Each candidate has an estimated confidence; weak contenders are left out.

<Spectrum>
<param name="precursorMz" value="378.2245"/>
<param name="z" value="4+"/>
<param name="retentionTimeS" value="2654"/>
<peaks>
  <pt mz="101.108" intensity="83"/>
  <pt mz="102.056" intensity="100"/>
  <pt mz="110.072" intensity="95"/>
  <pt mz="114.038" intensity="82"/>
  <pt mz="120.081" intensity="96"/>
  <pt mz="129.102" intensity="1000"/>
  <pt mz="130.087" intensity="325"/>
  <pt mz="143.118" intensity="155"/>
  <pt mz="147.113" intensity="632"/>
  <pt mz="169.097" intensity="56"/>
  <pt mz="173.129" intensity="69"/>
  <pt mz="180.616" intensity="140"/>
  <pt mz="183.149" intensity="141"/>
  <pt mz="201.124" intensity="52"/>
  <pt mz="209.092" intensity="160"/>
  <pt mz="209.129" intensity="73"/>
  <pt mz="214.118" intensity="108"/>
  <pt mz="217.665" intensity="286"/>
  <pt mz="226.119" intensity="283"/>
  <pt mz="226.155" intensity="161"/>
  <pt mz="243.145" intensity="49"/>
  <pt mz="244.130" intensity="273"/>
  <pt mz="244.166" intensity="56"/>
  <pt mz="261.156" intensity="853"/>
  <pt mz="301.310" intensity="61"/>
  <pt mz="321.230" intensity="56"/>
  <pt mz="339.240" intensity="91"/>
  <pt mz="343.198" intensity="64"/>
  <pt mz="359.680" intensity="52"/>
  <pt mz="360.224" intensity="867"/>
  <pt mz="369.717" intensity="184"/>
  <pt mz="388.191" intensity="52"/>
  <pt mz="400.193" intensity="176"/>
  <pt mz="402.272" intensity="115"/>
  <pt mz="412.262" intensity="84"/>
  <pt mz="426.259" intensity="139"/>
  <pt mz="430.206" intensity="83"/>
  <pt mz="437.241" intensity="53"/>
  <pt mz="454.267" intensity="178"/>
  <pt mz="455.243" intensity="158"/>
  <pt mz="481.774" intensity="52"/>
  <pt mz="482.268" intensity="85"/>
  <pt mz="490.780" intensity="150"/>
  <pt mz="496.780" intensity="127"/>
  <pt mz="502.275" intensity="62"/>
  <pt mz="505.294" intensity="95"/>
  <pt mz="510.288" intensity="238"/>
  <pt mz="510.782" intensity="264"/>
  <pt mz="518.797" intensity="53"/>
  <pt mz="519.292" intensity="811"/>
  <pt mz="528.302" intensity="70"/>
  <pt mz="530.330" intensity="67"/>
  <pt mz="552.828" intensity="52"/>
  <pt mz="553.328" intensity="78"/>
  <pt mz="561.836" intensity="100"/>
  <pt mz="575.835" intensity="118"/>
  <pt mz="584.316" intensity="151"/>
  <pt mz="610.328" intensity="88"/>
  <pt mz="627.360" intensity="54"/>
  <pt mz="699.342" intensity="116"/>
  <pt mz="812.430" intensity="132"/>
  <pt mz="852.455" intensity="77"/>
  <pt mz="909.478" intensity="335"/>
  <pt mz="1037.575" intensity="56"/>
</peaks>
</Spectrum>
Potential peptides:
1) KPIDQRLEGIVNK	99%
Modifications: none | Molecular formula: C66H116N20O20 | Calculated mass: 1508.8675 Da | Share of listed intensity explained: 67% | Protein match: 26S proteasome non-ATPase regulatory subunit 1 (Psmd1, Q3TXS7) | Location: 124-136 | Species: Mus musculus | Stretches of unproven order: K1-P2, Q5-R6
Peak identities:
* 101.108 = a(1)
* 102.056 = immonium E
* 129.102 = y(1)-H2O
* 130.087 = y(1)-NH3
* 147.113 = y(1)
* 180.616 = y(3)++
* 209.129 = b(2)-NH3
* 214.118 = int. VN
* 226.155 = b(2)
* 243.145 = y(2)-H2O
* 244.130 = y(2)-NH3
* 261.156 = y(2)
* 321.230 = b(3)-H2O
* 339.240 = b(3)
* 343.198 = y(3)-NH3
* 360.224 = y(3)
* 369.717 = b(6)++
* 400.193 = int. DQR
* 426.259 = b(7)++
* 437.241 = b(4)-NH3
* 454.267 = b(4)
* 481.774 = b(8)-H2O++
* 482.268 = b(8)-NH3++
* 490.780 = b(8)++
* 510.288 = b(9)-H2O++
* 510.782 = b(9)-NH3++
* 519.292 = b(9)++
* 530.330 = y(5)
* 575.835 = b(10)++
* 610.328 = int. PIDQR
* 1037.575 = b(9)

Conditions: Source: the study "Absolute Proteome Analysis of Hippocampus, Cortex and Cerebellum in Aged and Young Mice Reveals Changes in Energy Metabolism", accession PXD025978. The sample material stems from Mus musculus. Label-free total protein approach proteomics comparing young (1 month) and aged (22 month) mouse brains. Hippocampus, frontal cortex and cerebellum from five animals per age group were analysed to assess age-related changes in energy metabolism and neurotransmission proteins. Enzyme used for proteolysis: trypsin. The spectra come from Q Exactive HF, and fragmentation was by HCD.